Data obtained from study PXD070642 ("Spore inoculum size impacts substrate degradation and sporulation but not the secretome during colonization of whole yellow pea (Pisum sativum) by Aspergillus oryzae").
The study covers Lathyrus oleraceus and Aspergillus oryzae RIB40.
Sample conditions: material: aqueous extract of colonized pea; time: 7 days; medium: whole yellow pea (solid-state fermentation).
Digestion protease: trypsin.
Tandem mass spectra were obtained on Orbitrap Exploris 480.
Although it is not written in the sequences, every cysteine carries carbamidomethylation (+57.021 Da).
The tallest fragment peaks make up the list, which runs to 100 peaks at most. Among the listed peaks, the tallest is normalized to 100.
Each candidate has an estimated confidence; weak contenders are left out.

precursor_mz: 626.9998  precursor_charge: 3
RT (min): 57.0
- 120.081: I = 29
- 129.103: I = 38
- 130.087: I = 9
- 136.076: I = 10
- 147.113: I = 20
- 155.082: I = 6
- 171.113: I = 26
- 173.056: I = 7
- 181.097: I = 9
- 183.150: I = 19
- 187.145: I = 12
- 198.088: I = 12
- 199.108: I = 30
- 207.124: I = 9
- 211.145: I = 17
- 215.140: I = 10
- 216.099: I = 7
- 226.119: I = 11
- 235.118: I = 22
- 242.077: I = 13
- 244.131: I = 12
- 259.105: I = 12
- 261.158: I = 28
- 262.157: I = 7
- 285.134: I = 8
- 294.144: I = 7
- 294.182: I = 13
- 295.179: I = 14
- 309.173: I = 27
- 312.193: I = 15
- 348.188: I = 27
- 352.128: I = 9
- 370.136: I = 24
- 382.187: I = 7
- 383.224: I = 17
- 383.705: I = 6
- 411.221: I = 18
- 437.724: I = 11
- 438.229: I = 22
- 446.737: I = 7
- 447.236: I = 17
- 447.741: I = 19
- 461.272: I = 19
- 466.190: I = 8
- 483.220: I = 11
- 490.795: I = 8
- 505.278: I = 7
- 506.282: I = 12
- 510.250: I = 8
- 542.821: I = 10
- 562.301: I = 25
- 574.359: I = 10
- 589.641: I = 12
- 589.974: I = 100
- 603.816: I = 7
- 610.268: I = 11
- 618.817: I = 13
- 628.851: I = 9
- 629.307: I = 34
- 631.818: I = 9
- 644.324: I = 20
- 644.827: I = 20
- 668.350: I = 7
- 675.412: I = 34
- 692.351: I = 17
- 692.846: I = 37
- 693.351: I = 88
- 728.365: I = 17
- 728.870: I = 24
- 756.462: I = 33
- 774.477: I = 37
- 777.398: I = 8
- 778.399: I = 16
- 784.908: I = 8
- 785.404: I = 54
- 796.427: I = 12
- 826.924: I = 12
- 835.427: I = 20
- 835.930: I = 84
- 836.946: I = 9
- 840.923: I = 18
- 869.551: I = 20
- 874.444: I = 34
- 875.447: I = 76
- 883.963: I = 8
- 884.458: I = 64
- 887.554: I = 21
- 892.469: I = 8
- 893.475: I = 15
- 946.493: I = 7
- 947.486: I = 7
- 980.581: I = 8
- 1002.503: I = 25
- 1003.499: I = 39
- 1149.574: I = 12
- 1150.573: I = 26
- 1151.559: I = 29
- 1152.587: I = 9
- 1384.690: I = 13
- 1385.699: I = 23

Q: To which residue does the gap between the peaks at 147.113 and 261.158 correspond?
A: Peak-to-peak difference 114.045; matches asparagine (N), residue mass 114.043.

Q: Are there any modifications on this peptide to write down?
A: No, nothing to report.

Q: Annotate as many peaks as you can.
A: [(120.081, "immonium F"), (129.103, "y1-H2O"), (130.087, "y1-NH3"), (147.113, "y1"), (183.150, "a2"), (211.145, "b2"), (244.131, "y2-NH3"), (261.158, "y2"), (294.182, "b3-H2O"), (312.193, "b3"), (437.724, "y8^2"), (505.278, "y4"), (562.301, "y5"), (692.351, "y13^2"), (777.398, "y7"), (874.444, "y8"), (1002.503, "y10"), (1149.574, "y11")]

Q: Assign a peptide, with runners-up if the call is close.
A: {"IPTLAPHFGAPSQGPFNK": 0.99}

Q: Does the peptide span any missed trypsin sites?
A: It has none.